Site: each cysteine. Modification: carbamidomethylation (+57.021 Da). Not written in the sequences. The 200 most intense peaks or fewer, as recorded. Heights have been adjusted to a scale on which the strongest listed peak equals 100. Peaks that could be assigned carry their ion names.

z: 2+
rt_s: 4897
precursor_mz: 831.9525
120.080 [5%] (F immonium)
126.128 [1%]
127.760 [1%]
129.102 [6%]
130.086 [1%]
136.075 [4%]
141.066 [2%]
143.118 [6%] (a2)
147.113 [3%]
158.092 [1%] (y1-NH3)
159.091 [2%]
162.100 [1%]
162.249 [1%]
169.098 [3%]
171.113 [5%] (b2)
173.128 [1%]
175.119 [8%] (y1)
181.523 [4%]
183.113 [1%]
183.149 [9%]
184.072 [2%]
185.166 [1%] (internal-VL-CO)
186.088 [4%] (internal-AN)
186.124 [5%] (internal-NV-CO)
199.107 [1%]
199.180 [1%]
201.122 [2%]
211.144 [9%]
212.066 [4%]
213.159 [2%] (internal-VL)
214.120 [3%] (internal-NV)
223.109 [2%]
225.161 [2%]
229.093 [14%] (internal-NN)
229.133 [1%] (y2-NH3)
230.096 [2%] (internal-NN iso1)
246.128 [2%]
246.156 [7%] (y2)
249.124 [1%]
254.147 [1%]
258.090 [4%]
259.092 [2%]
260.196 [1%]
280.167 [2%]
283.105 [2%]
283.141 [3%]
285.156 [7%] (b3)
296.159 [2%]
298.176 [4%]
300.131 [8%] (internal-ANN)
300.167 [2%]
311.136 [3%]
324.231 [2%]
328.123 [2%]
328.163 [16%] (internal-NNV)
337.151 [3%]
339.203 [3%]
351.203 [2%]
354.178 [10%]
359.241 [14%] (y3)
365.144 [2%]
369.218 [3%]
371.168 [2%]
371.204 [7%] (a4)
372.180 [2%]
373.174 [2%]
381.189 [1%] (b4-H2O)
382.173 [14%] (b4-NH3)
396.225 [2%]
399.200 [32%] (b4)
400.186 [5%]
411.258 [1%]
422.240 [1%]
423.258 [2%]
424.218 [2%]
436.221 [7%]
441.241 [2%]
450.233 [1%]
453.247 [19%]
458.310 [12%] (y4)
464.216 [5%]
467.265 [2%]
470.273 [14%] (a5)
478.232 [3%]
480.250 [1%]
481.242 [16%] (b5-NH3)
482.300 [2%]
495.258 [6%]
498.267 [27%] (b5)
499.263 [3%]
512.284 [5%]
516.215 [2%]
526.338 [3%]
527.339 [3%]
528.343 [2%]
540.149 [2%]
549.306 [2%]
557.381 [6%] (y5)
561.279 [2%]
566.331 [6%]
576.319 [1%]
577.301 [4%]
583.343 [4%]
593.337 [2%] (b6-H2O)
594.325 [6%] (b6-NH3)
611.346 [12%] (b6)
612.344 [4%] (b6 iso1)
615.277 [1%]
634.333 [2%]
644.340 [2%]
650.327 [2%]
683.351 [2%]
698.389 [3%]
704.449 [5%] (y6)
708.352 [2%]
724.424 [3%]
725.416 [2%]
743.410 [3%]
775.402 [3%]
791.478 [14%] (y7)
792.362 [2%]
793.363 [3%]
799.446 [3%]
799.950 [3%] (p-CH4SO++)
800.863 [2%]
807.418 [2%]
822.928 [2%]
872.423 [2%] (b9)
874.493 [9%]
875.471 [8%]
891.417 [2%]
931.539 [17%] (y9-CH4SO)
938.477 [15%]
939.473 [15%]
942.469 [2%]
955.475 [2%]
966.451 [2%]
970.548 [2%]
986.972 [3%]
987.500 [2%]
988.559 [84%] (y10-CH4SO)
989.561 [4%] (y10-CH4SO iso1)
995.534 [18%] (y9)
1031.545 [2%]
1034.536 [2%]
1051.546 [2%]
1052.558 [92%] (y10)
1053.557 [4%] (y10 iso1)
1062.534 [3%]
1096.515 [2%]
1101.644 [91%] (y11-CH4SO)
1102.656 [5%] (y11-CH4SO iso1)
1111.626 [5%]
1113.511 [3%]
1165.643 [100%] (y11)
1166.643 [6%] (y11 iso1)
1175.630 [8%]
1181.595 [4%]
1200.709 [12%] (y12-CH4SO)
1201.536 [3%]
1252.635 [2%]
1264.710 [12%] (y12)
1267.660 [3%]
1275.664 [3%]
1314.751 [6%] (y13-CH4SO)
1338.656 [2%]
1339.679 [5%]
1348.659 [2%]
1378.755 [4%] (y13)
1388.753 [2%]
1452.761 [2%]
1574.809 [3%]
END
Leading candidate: VANNVLGGM[+15.9949]SFVVLAR 0.99
PTMs: oxidation on M9
Formula: C73H123N21O21S
Monoisotopic mass: 1661.8923 Da
Precursor mass error: -1.1 ppm
Matched intensity: 66%
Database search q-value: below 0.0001
Protein: Cis-prenyltransferase (KIW84_033875, A0A9D4XXT6)
Position in protein: 238-253
Species: Pisum sativum
Neutral mass: 1661.890 Da
Likely interfering peptide: IPLSAELPGDM[+15.9949]VYIK (2+), giving y1 at 147.113, b2 at 211.144, y2 at 260.196, b3 at 324.231, b4 at 411.258, y3 at 423.258, b5 at 482.300, b7 at 724.424, y9 at 1051.546, y12 at 1338.656

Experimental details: The biological source of the sample is Lathyrus oleraceus. The study asks how lipids move from the chloroplast envelope to the thylakoid membrane, testing for direct membrane contacts. Pea chloroplast membranes were split into inner envelope and thylakoid fractions and then separated on continuous sucrose gradients. Serial gradient fractions were profiled by proteomics to find proteins enriched in an intermediate-density membrane population. Sample details: material: chloroplast membrane fraction; extract: sucrose gradient membrane fraction, in-gel tryptic digest. The proteins had been digested by trypsin. Instrument | Orbitrap Eclipse.